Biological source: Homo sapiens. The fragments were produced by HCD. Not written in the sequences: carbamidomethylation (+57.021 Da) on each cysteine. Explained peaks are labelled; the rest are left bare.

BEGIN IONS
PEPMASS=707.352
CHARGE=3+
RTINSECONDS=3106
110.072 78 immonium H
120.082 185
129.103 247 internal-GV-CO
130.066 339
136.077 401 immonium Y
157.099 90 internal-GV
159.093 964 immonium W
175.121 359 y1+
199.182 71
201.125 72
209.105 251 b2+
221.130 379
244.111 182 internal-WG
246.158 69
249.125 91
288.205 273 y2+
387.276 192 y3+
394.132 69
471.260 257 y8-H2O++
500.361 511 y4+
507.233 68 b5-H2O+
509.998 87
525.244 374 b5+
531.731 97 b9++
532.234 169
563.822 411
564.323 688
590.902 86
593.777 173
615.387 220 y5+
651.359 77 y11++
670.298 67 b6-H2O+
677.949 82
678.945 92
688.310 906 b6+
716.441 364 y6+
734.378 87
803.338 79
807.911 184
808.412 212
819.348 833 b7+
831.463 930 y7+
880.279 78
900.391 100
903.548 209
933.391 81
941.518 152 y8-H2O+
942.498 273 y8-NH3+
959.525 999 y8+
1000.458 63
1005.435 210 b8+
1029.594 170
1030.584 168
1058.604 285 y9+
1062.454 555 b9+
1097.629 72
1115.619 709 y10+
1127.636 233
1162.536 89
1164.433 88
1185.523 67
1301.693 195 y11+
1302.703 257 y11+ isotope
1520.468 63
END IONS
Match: HATSQYMWGVQDTDLVLR 99%
Modifications: none
Share of listed intensity explained: 69%
Taxon: Homo sapiens